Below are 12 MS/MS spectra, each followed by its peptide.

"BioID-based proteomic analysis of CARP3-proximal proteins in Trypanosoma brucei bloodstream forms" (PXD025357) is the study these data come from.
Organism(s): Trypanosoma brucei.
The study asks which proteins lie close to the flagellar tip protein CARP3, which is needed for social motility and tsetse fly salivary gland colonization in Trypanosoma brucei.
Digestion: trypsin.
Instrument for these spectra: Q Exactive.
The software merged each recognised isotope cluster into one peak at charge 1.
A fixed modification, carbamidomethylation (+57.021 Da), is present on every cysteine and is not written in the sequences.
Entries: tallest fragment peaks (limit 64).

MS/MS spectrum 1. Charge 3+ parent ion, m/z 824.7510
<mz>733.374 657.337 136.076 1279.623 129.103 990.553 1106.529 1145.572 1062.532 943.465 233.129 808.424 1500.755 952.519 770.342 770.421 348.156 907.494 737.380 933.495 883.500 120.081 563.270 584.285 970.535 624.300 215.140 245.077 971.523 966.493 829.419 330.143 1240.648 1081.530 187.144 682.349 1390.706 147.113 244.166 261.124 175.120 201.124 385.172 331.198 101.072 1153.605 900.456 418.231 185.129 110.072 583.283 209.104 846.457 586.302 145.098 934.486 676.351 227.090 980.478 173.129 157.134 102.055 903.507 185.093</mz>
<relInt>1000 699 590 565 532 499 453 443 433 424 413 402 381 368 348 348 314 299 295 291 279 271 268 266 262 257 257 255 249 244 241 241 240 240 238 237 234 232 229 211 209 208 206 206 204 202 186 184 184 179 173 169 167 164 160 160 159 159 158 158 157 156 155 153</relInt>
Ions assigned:
imm E	102.055
imm H	110.072
y1-H2O	129.103
y1	147.113
a2	173.129
b2	201.124
y5	563.270
y6	676.351
y7	733.374
y8	846.457
y9	933.495
b9	966.493
y10	1062.532
b12-H2O	1279.623
Best match: LSSIAHEDITETLESLGITADEK (90%)
Precursor mass error: +1.3 ppm

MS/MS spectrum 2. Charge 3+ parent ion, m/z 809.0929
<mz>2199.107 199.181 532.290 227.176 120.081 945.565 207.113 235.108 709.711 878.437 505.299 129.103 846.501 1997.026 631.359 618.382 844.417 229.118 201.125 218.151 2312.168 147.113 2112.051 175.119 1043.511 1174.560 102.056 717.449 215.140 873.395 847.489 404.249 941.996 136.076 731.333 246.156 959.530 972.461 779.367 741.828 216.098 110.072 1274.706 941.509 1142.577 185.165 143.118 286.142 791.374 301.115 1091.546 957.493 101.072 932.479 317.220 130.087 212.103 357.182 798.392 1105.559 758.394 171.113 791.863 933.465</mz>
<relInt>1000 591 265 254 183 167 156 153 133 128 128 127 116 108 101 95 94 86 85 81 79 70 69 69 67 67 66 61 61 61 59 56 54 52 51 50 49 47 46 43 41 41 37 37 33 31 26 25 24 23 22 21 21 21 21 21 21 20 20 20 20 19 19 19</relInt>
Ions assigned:
imm E	102.056
imm F	120.081
y1-H2O	129.103
y1-NH3	130.087
internal-VA-CO	143.118
y1	147.113
internal-VA	171.113
a2	199.181
y2-NH3	201.125
internal-IT	215.140
y2	218.151
b2	227.176
internal-VE	229.118
y3	317.220
y4	404.249
y5	505.299
y6	618.382
y7	717.449
y8	846.501
y18 2+	941.509
y9	945.565
y21-NH3 2+	1091.546
y12	1274.706
y19	1997.026
y20	2112.051
y21	2199.107
y22	2312.168
Best match: LLSDDGSSTFKESIVEVITSVAK (99%)
Precursor mass error: -2.8 ppm

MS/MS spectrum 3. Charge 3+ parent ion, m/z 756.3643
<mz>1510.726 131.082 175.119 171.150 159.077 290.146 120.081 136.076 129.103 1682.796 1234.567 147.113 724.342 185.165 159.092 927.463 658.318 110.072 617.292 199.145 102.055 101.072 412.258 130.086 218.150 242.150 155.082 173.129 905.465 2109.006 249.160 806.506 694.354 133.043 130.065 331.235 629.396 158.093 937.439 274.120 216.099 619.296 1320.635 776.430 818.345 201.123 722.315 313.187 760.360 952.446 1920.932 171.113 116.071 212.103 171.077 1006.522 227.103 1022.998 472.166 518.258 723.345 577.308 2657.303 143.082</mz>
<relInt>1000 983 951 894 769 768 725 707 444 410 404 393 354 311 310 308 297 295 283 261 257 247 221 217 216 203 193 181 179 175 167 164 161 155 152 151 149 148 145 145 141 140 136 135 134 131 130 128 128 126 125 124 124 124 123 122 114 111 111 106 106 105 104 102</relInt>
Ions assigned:
imm Q	101.072
imm E	102.055
imm H	110.072
imm F	120.081
y1-H2O	129.103
y1-NH3	130.086
a2	131.082
y1	147.113
b2	159.077
y2-NH3	201.123
internal-SGA	216.099
y2	218.150
internal-QLA	313.187
y3	331.235
internal-GLQL	412.258
y10 2+	577.308
y6	629.396
y7	776.430
y8	905.465
y18-NH3 2+	952.446
y9	1006.522
y18	1920.932
y20	2109.006
Best match: SASTNSGAHMGIFTEM[Oxidation]GLQLAK (90%)
Precursor mass error: -0.5 ppm

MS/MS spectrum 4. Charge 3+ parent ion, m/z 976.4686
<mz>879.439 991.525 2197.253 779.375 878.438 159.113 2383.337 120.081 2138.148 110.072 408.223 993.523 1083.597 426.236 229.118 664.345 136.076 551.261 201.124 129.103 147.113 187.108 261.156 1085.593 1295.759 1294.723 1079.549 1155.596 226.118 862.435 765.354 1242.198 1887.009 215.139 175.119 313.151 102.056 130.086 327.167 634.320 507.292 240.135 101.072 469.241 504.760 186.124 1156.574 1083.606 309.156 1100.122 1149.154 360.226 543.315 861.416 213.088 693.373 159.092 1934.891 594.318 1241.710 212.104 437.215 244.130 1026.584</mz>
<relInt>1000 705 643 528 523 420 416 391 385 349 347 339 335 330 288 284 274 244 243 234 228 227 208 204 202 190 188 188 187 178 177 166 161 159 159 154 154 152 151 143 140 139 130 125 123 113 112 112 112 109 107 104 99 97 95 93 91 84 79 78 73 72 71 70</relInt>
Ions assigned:
imm Q	101.072
a1	102.056
imm F	120.081
y1-H2O	129.103
y1-NH3	130.086
imm Y	136.076
y1	147.113
imm W	159.092
a2	201.124
b2	229.118
y2-NH3	244.130
y2	261.156
internal-PQT-H2O	309.156
internal-PQT	327.167
y3	360.226
y4	507.292
y5	693.373
y7-H2O	861.416
b8-H2O	862.435
y7	879.439
b9	993.523
y9	1155.596
y16	1934.891
Best match: EVLPDPQTLPSGTCNYYIGEWFVNK (90%)
Precursor mass error: -0.3 ppm

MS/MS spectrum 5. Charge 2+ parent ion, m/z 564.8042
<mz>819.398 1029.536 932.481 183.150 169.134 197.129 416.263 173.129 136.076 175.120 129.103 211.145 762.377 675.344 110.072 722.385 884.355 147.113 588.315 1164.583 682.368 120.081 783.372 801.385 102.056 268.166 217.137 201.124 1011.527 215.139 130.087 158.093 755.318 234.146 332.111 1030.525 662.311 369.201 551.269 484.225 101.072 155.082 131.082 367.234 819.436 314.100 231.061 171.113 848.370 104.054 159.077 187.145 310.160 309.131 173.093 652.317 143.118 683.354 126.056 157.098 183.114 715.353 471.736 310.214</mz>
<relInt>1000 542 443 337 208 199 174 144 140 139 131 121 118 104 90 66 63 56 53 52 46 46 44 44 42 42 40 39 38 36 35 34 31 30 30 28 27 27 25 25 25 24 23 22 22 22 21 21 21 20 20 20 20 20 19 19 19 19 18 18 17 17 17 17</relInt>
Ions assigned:
internal-IG-CO	143.118
y1-NH3	158.093
a2	169.134
internal-IG	171.113
y1	175.120
internal-PI-CO	183.150
b2	197.129
internal-PI	211.145
internal-PIG	268.166
b3	310.214
b4	367.234
y4	416.263
y6	588.315
y7	675.344
y8	762.377
y9-H2O	801.385
y9	819.398
y10	932.481
y11-H2O	1011.527
y11	1029.536
Best match: VPIGSSGDGAIR (99%)
Precursor mass error: +0.3 ppm

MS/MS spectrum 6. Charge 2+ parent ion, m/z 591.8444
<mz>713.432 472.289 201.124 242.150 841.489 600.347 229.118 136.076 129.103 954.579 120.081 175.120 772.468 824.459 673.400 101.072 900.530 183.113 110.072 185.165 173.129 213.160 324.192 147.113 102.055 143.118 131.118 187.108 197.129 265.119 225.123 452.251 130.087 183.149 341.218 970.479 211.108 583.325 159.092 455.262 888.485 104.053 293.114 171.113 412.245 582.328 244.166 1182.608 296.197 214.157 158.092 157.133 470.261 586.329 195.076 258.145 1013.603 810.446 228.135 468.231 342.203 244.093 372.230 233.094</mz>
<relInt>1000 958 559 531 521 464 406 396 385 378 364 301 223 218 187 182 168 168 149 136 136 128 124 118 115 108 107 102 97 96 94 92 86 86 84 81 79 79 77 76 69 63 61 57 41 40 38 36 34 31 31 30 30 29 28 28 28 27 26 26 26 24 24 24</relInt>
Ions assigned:
imm Q	101.072
a1	102.055
y1-NH3	158.092
y1	175.120
internal-VL-CO	185.165
a2	201.124
b2-H2O	211.108
internal-VL	213.160
internal-LQ-CO	214.157
b2	229.118
internal-LQ	242.150
b3-H2O	324.192
internal-VLQ	341.218
b3	342.203
y7-H2O 2+	412.245
b4-H2O	452.251
y4-NH3	455.262
b4	470.261
y4	472.289
y5	600.347
y6	713.432
y7-NH3	824.459
y7	841.489
y8	954.579
Best match: EVLQLQPSLR (99%)
Precursor mass error: -2.2 ppm

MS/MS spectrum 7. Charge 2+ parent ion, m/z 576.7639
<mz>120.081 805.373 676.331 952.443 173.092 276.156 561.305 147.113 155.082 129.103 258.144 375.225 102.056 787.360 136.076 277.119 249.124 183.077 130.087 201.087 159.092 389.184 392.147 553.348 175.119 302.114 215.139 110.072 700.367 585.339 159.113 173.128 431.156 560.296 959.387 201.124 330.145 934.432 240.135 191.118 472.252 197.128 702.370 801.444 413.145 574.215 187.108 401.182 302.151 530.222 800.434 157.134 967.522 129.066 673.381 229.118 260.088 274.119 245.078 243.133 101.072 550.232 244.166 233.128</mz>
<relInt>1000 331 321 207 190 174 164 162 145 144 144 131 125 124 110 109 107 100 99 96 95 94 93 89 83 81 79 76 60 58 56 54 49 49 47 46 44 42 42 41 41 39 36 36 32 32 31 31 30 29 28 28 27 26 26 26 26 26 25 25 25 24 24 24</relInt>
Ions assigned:
a1	102.056
imm F	120.081
y1-H2O	129.103
y1-NH3	130.087
y1	147.113
imm W	159.092
a2	173.092
b2-H2O	183.077
b2	201.087
internal-VE-CO	201.124
internal-VE	229.118
internal-ED	245.078
internal-FE-CO	249.124
y2-H2O	258.144
internal-DW-CO	274.119
y2	276.156
internal-FE	277.119
internal-DW	302.114
b3-H2O	330.145
y3	375.225
internal-FED	392.147
internal-DWV	401.182
internal-EDW-H2O	413.145
internal-EDW	431.156
internal-EDWV	530.222
y4	561.305
b5-H2O	574.215
y5	676.331
y6-H2O	787.360
y6	805.373
y7-H2O	934.432
y7	952.443
Best match: EAFEDWVEK (99%)
Precursor mass error: -0.2 ppm

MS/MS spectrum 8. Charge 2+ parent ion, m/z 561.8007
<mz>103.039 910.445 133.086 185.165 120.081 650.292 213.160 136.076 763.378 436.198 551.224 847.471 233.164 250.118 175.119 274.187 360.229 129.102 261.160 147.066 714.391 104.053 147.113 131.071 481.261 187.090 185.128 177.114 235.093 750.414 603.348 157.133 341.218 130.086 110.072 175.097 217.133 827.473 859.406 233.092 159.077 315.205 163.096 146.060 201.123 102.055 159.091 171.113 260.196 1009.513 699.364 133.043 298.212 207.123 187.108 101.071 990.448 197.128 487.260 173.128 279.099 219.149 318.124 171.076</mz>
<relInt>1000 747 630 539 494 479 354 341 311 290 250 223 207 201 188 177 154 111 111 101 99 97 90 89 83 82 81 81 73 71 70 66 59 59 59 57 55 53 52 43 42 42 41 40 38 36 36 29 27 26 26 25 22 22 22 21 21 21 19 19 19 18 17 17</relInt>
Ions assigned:
imm F	120.081
imm C(cam)	133.043
y1	175.119
a2	185.165
b2	213.160
internal-FL-CO	233.164
internal-FL	261.160
y2-NH3	318.124
b3	360.229
y3	436.198
y4	551.224
y5	650.292
y6	763.378
y7	910.445
y8	1009.513
Best match: LVFLVDTCR (99%)
Precursor mass error: -3.1 ppm

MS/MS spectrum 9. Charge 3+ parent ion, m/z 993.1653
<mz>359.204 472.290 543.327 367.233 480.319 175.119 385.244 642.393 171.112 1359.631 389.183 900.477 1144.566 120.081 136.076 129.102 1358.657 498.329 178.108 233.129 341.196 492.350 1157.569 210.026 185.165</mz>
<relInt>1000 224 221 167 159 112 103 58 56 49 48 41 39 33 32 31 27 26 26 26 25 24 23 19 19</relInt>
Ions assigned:
imm F	120.081
b2	171.112
y1	175.119
y3-H2O	341.196
y3	359.204
b4-H2O	367.233
b4	385.244
y4	472.290
b5-H2O	480.319
b5	498.329
y5	543.327
y6	642.393
y8	900.477
y12	1358.657
Best match: AVLTIVNSSASAATDAFNTDQEEVALPSR (90%)
Precursor mass error: +2.2 ppm

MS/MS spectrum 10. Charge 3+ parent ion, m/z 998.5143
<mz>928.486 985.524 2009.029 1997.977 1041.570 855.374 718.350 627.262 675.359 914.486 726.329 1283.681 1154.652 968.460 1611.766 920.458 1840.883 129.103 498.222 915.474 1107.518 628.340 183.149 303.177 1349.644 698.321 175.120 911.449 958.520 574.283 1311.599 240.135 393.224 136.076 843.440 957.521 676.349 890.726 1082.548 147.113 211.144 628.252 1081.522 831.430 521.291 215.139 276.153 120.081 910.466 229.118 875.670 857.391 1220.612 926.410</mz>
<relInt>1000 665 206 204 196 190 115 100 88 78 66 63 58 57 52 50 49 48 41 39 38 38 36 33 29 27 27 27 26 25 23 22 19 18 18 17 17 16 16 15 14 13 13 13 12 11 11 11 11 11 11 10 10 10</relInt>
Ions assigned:
y1	175.120
internal-LP-CO	183.149
internal-LP	211.144
internal-EV	229.118
internal-PAA	240.135
b4	393.224
internal-PPSTD	498.222
y11 2+	521.291
internal-PPSTDE	627.262
b7	675.359
y8	718.350
y9	831.430
b9	843.440
y10-H2O	910.466
y10-NH3	911.449
b10	914.486
b19 2+	920.458
y10	928.486
b20-NH3 2+	968.460
b11	985.524
y11	1041.570
y12	1154.652
y13	1283.681
b17	1611.766
y20	2009.029
Best match: HLAAGPQPAAAPPSTDEVEILPIGSGGEVGR (90%)
Precursor mass error: -1.4 ppm

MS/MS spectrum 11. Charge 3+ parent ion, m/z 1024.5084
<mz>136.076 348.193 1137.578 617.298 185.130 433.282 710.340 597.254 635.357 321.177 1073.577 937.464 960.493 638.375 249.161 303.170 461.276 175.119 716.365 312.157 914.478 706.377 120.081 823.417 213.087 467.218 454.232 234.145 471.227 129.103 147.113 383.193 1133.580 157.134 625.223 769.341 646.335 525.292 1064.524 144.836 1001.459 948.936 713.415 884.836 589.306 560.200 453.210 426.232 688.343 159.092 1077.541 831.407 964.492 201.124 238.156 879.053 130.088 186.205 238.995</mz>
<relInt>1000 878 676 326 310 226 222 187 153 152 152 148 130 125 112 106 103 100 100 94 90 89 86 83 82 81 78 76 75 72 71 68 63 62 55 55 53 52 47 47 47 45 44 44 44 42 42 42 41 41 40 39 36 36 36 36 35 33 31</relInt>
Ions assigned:
y1-H2O	129.103
y1-NH3	130.088
imm Y	136.076
y1	147.113
a2	157.134
b2	185.130
internal-TV	201.124
internal-PD	213.087
y2	234.145
y3-H2O	303.170
internal-PDV	312.157
y3	321.177
b3	348.193
internal-PDVA	383.193
a4	433.282
internal-PDVAA	454.232
b4	461.276
y5	597.254
internal-PDVAAY	617.298
y6	710.340
y7	823.417
y8	937.464
y9-CH4SO	960.493
y10-CH4SO	1073.577
y10	1137.578
Best match: IAYIPDVAAYVSNGGGADTVISNLLM[Oxidation]ESSK (90%)
Precursor mass error: -4.4 ppm

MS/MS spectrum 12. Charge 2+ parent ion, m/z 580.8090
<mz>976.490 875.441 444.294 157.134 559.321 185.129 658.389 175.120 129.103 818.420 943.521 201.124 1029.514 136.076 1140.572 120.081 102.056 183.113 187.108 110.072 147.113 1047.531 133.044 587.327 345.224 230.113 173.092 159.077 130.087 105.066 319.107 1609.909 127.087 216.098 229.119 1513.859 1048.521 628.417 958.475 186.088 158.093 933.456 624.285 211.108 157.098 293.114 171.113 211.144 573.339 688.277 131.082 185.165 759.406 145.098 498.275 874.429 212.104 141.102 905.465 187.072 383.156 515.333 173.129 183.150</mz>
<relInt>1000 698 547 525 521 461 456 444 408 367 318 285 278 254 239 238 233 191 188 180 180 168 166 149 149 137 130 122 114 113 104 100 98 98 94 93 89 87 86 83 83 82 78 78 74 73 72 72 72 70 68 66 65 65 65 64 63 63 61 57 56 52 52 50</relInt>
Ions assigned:
internal-TG-CO	131.082
imm C(cam)	133.044
internal-AT-CO	145.098
a2	157.134
y1-NH3	158.093
internal-TG	159.077
internal-GL	171.113
internal-AT	173.092
y1	175.120
b2	185.129
internal-ATG-H2O	212.104
internal-ATG	230.113
internal-TGC	319.107
y4	444.294
y5	559.321
y6	658.389
y7	818.420
y8	875.441
y9-H2O	958.475
y9	976.490
y10-H2O	1029.514
y10	1047.531
Best match: IATGCVDGLVR (99%)
Precursor mass error: +1.3 ppm